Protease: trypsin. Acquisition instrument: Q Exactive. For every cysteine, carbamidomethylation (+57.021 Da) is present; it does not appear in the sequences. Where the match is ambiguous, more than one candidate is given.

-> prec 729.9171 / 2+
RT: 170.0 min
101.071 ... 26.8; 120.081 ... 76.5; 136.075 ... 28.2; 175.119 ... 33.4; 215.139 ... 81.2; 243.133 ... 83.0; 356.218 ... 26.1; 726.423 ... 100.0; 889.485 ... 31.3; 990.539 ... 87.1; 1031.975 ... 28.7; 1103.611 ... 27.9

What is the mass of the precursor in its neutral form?
That works out to 1457.820 Da: (m/z − 1.00728) × 2.

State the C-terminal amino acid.
Arginine [R].

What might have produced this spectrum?
EILLTYPLNNIR
Confidence: 99%

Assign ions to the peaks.
136.08 Imm-Y | 175.12 y1 | 215.14 a2 | 243.13 b2 | 356.22 b3 | 726.42 y6 | 889.49 y7 | 990.54 y8 | 1103.61 y9

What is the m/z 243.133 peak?
m/z 243.133 corresponds to b2, i.e. the first 2 residues (EI), charge 1+.

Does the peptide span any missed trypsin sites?
Missed sites: 0.

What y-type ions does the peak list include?
y1, y6, y7, y8 and y9.